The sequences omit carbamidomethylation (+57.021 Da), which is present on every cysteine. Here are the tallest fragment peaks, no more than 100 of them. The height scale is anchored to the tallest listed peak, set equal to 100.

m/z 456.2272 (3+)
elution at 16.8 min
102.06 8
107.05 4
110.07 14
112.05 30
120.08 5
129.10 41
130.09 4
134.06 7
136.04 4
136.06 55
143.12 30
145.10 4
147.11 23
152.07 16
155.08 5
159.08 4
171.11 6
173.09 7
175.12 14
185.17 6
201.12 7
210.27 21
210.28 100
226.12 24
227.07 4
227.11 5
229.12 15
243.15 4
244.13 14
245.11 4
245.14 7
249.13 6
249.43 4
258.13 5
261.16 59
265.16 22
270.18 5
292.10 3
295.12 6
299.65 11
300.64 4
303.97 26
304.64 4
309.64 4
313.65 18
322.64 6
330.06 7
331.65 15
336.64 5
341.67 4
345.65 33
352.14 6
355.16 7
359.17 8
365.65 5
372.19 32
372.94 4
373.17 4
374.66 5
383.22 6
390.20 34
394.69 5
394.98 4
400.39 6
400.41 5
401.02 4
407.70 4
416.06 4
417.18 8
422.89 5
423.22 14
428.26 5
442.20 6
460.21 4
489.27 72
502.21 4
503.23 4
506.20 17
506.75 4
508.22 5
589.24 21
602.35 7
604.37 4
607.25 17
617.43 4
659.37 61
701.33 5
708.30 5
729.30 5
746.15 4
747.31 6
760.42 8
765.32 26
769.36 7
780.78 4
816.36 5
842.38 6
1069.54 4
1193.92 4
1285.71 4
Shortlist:
  SRDM(+15.99)TTGIVENK, probability 0.99
PTMs: oxidation on M4; Elemental formula: C54H95N17O22S; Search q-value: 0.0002; Taxon: Mus musculus; Measured neutral mass: 1365.660 Da
Labelled peaks: [(102.06, "immonium E"), (129.10, "y1-H2O"), (130.09, "y1-NH3"), (147.11, "y1"), (227.11, "b2-NH3"), (243.15, "y2-H2O"), (244.13, "y2-NH3"), (245.14, "y4++"), (261.16, "y2"), (270.18, "internal-GIV"), (295.12, "b5-H2O++"), (345.65, "b6-H2O++"), (359.17, "b3"), (372.19, "y3-H2O"), (373.17, "y3-NH3"), (390.20, "y3"), (442.20, "b4-CH4SO"), (489.27, "y4"), (506.20, "b4"), (589.24, "b5-H2O"), (602.35, "y5"), (607.25, "b5"), (659.37, "y6"), (701.33, "b7-CH4SO"), (708.30, "b6"), (747.31, "b7-H2O"), (760.42, "y7"), (765.32, "b7")]

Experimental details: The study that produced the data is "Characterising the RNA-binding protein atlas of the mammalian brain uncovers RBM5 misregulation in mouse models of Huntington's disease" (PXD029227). The sample was prepared from Mus musculus. Sample details: material: brain hemisphere dissociated cells; genotype: wild type (R6/2 littermate); treatment: UV cross-linked (254 nm); extract: oligo(dT) pull-down of RNA-bound peptides; method: Q Exactive HF, C18 nanoLC, DDA. Cleavage enzyme: trypsin. Precursor fragmentation: HCD.